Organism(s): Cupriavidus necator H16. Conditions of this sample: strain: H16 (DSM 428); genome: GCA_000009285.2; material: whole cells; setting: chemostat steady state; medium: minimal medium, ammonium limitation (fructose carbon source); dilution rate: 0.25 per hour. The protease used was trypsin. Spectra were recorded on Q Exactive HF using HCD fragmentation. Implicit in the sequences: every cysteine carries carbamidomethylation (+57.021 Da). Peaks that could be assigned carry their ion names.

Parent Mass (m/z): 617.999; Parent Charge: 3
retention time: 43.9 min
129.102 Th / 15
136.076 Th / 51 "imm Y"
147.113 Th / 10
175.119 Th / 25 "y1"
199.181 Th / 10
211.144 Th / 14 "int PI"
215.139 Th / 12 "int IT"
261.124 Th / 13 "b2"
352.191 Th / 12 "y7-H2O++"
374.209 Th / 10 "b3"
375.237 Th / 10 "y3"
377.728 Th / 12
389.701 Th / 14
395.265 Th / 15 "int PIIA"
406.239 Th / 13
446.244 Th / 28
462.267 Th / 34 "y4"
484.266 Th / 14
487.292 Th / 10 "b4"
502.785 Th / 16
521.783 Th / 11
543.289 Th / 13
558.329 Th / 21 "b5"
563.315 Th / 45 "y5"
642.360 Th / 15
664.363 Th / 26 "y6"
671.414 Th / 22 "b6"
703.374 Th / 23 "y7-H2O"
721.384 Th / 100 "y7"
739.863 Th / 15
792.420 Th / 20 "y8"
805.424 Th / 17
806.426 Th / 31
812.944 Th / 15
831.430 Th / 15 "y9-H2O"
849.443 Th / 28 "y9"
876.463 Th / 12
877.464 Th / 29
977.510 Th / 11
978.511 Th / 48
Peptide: YPIIAITGSSGAGTTSVTR
Confidence in the match: 99%
Runners-up: none close
Modifications: none; Formula: C80H134N22O28; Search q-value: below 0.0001; Protein: Phosphoribulokinase, plasmid (cfxP, P19924); Residues the ladder does not order: Y1-P2, T7-S10, V17-T18